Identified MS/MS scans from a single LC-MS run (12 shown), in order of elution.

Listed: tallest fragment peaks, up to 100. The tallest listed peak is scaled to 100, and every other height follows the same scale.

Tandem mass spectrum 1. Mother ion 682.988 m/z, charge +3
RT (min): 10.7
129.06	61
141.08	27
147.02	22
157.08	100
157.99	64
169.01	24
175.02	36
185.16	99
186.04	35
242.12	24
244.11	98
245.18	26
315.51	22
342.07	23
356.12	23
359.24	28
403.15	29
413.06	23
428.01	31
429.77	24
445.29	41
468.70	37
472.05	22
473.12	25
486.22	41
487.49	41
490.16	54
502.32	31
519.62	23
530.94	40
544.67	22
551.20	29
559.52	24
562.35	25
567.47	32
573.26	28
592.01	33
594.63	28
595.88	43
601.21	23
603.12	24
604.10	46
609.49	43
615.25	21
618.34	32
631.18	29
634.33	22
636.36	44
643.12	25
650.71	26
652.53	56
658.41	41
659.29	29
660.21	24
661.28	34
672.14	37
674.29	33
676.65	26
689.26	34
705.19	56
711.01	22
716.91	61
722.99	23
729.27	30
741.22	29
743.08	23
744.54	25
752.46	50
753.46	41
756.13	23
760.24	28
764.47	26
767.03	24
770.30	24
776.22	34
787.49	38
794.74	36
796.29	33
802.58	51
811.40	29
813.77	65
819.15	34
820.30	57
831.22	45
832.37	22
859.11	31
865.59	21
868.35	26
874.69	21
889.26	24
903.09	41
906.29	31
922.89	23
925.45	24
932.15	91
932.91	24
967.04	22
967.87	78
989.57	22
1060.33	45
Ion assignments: y(1) +K 147.02, y(2) +P 244.11, y(12)^2+ 652.53, y(13)^2+ +E 716.91, y(19)^2+ 932.15, y(20)^2+ +A 967.87, b(2) +IA 185.16, b(3) +G 242.12, b(6) +GSS 473.12, b(8) +AA 615.25, a(2) 157.08, y(7) or b(17)^2+ 802.58
Call: IAGGSSAAEEDGAEEKTAEPK
Probability correct: 99%

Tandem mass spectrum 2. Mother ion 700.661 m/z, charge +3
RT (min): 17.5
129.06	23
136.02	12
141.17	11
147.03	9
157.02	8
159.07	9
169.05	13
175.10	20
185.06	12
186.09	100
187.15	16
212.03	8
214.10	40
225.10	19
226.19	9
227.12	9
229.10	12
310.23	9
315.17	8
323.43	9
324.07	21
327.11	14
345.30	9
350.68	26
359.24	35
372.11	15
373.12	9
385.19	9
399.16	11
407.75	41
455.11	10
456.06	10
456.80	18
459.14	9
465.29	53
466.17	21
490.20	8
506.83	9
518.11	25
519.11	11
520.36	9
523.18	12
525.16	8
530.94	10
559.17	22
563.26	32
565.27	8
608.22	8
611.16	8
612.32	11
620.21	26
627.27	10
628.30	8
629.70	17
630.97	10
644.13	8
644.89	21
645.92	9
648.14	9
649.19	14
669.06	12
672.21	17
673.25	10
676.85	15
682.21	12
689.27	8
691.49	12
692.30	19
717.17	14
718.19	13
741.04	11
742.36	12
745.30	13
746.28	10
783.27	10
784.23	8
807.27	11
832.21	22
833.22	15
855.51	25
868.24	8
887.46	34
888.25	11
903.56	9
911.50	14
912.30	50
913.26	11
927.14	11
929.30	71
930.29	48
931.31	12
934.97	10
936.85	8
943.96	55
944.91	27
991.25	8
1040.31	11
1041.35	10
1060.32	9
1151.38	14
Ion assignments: y(1) +R 175.10, y(4) +QQQ 559.17, y(5) +W 745.30, y(6) +S 832.21, y(7) +P 929.30, y(7)^2+ 465.29, y(8) +M 1060.32, y(11)^2+ +PPE 692.30, y(12)^2+ +P 741.04, b(2) +AN 186.09, b(3) +E 315.17, b(5) +HA 523.18, b(6) +P 620.21, b(7) +P 717.17, b(7)^2+ 359.24, b(8)^2+ +P 407.75, b(10) +PE 1040.31, y(1)-H2O 157.02, y(7)-NH3 912.30, a(7) 689.27, b(9) or y(7)-H2O 911.50, imm W 159.07, y(6) iso1 833.22, y(7)-NH3 iso1 913.26, y(7) iso1 930.29
Call: ANEHAPPPPEMPSWQQQR
Probability correct: 99%

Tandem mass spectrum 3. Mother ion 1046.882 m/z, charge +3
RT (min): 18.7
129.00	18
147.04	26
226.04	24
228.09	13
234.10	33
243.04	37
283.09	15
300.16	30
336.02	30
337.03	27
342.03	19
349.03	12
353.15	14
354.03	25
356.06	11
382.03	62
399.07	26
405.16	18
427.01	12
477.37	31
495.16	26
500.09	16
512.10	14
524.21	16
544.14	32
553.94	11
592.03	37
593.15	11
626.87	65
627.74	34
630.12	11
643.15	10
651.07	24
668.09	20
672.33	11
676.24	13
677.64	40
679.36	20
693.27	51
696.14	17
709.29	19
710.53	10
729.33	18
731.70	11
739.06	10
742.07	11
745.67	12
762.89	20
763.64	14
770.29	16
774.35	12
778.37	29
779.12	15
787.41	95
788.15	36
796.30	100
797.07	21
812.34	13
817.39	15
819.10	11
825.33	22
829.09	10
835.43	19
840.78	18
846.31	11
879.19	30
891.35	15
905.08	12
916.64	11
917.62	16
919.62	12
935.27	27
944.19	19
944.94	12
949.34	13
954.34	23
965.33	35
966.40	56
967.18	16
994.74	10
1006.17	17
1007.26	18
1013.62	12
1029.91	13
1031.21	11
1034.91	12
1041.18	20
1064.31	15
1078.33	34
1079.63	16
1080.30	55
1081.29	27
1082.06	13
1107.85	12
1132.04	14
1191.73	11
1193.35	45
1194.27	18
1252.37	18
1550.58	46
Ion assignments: y(1) +K 147.04, y(6) 544.14, y(8) +GA 672.33, y(9) +G 729.33, y(12) +GPA 954.34, y(16)^2+ 626.87, y(17)^2+ +T 677.64, y(19)^2+ +AT 763.64, y(24)^2+ 1029.91, b(3) +VAG 228.09, b(4) +N 342.03, b(6) +IG 512.10, b(20)^2+ 944.19, y(1)-H2O 129.00, b(6)-NH3 495.16, precursor-H2O^3+ 1041.18
Call: VAGNIGGVGNNQKPPPIATTPGSGGPAGGAPGSGVK
Probability correct: 90%

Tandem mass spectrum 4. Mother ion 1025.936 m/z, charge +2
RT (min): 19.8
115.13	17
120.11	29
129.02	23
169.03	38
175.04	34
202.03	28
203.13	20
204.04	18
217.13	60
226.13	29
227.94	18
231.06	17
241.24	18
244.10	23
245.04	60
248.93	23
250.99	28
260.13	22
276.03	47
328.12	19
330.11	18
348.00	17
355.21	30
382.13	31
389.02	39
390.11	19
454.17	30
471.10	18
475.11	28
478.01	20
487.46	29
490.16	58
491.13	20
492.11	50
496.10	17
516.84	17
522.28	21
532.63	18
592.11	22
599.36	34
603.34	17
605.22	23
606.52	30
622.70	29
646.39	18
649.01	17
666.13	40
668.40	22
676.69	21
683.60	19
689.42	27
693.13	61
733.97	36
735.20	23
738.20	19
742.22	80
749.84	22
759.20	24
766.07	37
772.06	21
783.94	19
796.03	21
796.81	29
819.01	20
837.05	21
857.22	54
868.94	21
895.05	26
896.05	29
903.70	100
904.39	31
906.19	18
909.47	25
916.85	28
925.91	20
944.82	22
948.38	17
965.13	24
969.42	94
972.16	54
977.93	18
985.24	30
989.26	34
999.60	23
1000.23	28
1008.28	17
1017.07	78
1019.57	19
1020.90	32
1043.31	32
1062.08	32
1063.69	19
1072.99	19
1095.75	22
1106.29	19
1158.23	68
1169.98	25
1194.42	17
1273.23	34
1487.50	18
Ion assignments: y(1) +R 175.04, y(3) +TL 389.02, y(4) +T 490.16, y(5) +D 605.22, y(6) +H 742.22, y(7) +D 857.22, y(8) +D 972.16, y(9) +A 1043.31, y(9)^2+ 522.28, y(10) +D 1158.23, y(11) +D 1273.23, y(13)^2+ +EE 766.07, y(16)^2+ +AGF 903.70, y(17)^2+ +M 969.42, b(2) +LM 245.04, b(6) 649.01, b(9) +EDD 1008.28, b(11) +AD 1194.42, a(2) 217.13, a(5) 492.11, precursor-H2O^2+ 1017.07, imm F 120.11, y(4) iso1 491.13
Call: LMAGFEEDDADDHDTTLR
Probability correct: 99%

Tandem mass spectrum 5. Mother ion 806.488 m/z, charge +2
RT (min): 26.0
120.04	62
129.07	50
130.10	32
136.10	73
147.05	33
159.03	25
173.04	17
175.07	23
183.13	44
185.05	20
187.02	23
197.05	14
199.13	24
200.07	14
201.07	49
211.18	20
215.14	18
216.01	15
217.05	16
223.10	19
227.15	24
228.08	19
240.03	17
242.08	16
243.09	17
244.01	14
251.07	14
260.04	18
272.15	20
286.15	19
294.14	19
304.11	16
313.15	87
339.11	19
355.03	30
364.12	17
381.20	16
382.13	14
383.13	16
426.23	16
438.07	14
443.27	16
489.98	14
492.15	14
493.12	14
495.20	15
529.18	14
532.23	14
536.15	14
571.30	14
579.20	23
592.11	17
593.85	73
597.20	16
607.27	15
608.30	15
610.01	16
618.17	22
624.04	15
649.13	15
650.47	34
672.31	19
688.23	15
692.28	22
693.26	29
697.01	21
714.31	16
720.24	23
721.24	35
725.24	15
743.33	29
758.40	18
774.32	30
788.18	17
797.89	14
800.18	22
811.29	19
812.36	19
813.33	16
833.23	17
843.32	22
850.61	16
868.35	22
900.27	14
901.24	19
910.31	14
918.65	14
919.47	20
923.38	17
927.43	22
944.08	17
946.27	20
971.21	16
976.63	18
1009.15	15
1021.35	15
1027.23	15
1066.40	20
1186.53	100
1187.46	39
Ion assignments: y(1) +R 175.07, y(5) 579.20, y(6) +L 692.28, y(8) +QV 919.47, y(11) +PGI 1186.53, y(11)^2+ 593.85, y(12)^2+ +L 650.47, b(2) +LA 185.05, b(3) +Q 313.15, b(4) +L 426.23, b(7) +PGI 693.26, a(5) 495.20, y(11) iso1 1187.46
Call: LAQLPGIQVLGPIHR
Probability correct: 99%

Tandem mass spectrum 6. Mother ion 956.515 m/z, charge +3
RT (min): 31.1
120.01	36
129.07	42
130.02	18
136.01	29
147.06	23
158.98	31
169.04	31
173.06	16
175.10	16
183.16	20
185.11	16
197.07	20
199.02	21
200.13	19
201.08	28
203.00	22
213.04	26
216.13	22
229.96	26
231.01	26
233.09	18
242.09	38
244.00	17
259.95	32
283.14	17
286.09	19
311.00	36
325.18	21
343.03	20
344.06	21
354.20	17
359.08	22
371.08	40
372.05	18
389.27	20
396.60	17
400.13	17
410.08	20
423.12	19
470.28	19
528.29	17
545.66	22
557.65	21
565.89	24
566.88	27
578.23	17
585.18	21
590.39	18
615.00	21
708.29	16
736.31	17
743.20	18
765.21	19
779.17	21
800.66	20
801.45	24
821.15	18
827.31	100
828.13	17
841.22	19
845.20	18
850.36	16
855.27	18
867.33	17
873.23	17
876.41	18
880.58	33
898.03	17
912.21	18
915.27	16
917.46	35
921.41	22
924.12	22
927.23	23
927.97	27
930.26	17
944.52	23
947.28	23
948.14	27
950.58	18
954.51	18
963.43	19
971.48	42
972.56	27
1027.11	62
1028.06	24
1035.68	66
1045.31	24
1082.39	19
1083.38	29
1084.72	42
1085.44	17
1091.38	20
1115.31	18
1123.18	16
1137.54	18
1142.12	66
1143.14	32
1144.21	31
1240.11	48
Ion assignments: y(1) +K 147.06, y(8) 915.27, y(17)^2+ 927.97, y(18)^2+ +S 971.48, y(19)^2+ +Q 1035.68, y(20)^2+ +V 1084.72, y(21)^2+ +N 1142.12, y(23)^2+ +PV 1240.11, y(23)^3+ 827.31, b(2) +SA 158.98, b(3) +T 259.95, b(6) +EPV 585.18, y(1)-H2O 129.07, b(4)-H2O 371.08, precursor-H2O^3+ 950.58, imm F 120.01
Call: SATEPVNVQSGSNLVIKVEGVLQHFSK
Probability correct: 90%

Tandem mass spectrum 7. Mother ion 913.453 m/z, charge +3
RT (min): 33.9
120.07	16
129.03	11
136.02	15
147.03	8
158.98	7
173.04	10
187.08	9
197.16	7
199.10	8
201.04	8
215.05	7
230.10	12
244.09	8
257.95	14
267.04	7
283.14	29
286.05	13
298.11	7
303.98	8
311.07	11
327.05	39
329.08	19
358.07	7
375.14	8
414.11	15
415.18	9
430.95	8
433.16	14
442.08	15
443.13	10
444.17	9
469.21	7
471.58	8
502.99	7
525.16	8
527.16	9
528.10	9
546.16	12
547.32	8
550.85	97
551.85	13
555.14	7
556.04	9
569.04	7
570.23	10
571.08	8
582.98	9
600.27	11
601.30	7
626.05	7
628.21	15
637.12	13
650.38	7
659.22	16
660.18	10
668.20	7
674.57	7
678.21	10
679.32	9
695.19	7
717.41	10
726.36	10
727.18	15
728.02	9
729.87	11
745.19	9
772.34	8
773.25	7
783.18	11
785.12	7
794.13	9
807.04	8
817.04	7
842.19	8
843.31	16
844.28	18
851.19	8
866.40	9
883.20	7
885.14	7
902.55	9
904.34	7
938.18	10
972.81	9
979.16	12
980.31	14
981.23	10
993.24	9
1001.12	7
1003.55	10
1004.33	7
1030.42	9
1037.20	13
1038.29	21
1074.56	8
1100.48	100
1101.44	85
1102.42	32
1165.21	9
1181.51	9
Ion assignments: y(1) +K 147.03, y(4) +NTA 433.16, y(5) +L 546.16, y(6) +L 659.22, y(7) +I 772.34, y(8) +A 843.31, y(10) +PC(cam) 1100.48, y(10)^2+ 550.85, y(11)^2+ +V 600.27, b(2) +YF 311.07, b(5) +PND 637.12, b(8) +PGF 938.18, y(2)-NH3 201.04, y(11)-H2O 1181.51, imm F 120.07, imm Y 136.02, y(10) iso1 1101.44
Call: YFPNDPGFVGATDSAVPC(cam)AILLNTAK
Probability correct: 99%

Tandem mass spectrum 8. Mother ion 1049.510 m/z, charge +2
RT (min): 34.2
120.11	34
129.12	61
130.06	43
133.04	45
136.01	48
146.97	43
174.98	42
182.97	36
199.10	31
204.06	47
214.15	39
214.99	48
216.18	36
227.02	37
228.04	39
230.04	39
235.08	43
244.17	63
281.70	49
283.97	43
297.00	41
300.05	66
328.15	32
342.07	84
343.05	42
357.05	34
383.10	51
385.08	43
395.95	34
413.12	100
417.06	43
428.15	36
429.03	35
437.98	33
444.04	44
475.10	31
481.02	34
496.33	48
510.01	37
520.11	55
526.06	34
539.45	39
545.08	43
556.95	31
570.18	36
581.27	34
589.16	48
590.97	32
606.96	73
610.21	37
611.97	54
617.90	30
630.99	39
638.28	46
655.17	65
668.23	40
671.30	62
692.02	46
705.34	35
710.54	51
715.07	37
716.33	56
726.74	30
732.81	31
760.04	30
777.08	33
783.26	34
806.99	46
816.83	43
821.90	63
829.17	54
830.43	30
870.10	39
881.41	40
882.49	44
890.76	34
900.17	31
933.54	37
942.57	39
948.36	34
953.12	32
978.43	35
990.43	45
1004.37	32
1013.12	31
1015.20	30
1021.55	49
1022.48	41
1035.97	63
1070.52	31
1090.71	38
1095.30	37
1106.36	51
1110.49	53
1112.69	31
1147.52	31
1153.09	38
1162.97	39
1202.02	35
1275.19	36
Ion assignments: y(1) +K 146.97, y(8) 948.36, y(9) +F 1095.30, b(2) +LL 227.02, b(3) +D 342.07, b(4) +A 413.12, b(6) +IE 655.17, b(7) +Q 783.26, a(2) 199.10, imm F 120.11, imm Y 136.01
Call: LLDAIEQYGFGNWEDISK
Probability correct: 99%

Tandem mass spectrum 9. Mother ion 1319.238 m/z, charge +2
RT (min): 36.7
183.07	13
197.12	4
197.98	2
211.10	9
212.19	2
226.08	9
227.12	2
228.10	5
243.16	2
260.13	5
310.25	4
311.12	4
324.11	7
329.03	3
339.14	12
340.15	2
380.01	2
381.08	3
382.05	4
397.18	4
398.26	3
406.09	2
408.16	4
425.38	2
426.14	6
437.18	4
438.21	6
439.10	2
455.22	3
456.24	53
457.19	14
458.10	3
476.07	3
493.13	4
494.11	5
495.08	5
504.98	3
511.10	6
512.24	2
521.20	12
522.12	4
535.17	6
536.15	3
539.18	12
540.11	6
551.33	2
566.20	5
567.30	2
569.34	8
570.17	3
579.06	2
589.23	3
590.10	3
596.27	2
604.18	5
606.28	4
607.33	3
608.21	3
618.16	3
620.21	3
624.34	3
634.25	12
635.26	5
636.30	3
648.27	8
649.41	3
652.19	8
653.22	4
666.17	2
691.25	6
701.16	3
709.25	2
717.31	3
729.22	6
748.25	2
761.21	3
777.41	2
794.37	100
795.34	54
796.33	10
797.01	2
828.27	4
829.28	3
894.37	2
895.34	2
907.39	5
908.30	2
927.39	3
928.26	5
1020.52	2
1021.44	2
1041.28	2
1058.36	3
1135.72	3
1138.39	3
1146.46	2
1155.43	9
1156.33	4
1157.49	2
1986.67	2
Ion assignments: y(2) +IK 260.13, y(4) +PV 456.24, y(5) +L 569.34, y(7) +PQ 794.37, y(8) +I 907.39, y(9) +L 1020.52, y(10) +D 1135.72, y(21)^2+ 1155.43, b(3) +IGG 228.10, b(4) +T 329.03, b(5) +P 426.14, b(6) +I 539.18, b(7) +I 652.19, b(8) +G 709.25, b(10) +GQ 894.37, y(4)-H2O 438.21, y(5)-H2O 551.33, y(7)-NH3 777.41, b(5)-H2O 408.16, b(6)-H2O 521.20, b(7)-H2O 634.25, b(8)-H2O 691.25, b(9)-H2O 748.25, a(7) 624.34, y(4) iso1 457.19, b(6)-H2O iso1 522.12, y(5) iso1 570.17, b(7) iso1 653.22, y(7) iso1 795.34, y(8) iso1 908.30
Call: IGGTPIIGGQYVVSC(cam)DLIPQLPVIK
Probability correct: 99%

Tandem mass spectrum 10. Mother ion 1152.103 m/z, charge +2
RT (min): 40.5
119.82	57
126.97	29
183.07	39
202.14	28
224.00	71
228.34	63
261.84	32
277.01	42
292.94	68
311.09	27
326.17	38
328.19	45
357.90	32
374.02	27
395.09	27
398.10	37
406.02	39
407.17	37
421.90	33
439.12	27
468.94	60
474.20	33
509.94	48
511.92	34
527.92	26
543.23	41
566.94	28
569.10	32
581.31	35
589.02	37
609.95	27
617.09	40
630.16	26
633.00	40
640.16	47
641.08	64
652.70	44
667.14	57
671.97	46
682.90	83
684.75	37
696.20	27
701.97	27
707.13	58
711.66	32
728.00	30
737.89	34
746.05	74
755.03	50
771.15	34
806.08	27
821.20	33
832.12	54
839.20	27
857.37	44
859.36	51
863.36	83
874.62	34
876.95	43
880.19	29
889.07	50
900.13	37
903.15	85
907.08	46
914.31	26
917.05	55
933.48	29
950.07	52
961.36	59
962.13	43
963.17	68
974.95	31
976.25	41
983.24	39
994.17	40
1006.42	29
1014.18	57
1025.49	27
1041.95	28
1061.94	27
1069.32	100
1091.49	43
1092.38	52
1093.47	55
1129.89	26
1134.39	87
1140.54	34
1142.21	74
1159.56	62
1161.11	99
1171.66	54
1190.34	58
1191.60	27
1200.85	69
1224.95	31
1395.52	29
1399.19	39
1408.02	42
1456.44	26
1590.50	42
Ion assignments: y(7) 863.36, y(9) +EV 1091.49, y(10) +V 1190.34, y(17)^2+ 1006.42, b(2) +EY 292.94, b(3) +L 406.02, b(5) or y(5) 633.00, imm F 119.82
Call: EYLINYLGFVEVETPTLFR
Probability correct: 90%

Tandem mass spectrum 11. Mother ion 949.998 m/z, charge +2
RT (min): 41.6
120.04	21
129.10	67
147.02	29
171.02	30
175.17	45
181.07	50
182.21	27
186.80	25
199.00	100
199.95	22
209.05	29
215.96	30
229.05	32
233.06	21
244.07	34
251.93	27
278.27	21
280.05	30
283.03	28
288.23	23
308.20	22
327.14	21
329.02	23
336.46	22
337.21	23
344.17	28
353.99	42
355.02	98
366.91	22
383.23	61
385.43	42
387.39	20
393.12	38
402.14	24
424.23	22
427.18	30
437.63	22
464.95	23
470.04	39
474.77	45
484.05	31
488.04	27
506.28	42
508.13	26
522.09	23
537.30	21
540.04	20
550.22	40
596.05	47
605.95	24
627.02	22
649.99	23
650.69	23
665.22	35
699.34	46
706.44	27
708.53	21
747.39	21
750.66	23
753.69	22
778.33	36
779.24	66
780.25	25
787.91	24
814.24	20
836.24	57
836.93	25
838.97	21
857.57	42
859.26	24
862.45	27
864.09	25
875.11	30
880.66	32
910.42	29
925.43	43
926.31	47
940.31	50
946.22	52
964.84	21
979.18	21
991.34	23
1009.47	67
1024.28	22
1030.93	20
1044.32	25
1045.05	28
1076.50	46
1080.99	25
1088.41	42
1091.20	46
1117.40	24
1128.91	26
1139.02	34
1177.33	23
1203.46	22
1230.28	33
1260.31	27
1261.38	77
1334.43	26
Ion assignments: y(1) +R 175.17, y(4) +LVY 550.22, y(5) +D 665.22, y(6) +L 778.33, y(7) +F 925.43, y(8) +Y 1088.41, y(9) +D 1203.46, y(13)^2+ 779.24, y(14)^2+ +L 836.24, b(2) +LD 229.05, b(5) +LPT 540.04, b(5)-H2O 522.09, imm F 120.04
Call: LDLPTVGDYFLDLVYR
Probability correct: 90%

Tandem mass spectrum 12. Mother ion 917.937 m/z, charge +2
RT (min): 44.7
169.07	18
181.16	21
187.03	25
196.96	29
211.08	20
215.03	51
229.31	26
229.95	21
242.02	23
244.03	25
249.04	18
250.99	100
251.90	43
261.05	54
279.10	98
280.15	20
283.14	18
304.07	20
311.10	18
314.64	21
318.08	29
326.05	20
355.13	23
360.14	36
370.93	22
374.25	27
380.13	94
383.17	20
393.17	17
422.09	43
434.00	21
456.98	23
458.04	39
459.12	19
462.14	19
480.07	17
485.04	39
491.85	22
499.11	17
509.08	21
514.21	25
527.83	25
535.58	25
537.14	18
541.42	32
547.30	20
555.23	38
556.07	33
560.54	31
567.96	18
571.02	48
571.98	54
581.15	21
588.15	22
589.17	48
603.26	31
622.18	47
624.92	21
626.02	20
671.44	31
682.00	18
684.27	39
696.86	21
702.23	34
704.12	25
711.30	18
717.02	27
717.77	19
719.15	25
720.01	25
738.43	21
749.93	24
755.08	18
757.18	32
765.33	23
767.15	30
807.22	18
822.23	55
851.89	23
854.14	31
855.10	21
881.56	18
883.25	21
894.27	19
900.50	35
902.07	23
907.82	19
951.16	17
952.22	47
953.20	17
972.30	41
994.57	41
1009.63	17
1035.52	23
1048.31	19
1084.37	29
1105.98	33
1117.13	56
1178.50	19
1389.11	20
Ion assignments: y(2) +M(ox)L 279.10, y(3) +T 380.13, y(5) +EL 622.18, b(4) 456.98, b(5) +D 571.98, y(2)-H2O 261.05, b(2)-H2O 211.08, b(3)-NH3 326.05, b(7)-NH3 767.15
Call: NNNNDIVNAIMELTM(ox)L
Probability correct: 90%

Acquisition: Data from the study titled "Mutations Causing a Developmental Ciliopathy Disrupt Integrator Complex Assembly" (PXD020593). Species listed for the study: Drosophila melanogaster and Homo sapiens. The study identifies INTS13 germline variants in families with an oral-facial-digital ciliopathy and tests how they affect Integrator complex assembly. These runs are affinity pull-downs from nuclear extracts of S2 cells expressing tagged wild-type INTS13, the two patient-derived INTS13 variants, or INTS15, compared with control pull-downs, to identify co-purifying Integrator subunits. Conditions of this sample: strain: S2. The protease here was trypsin. Acquired on Orbitrap Fusion. MS2 resolution: low (0.5 m/z tolerance).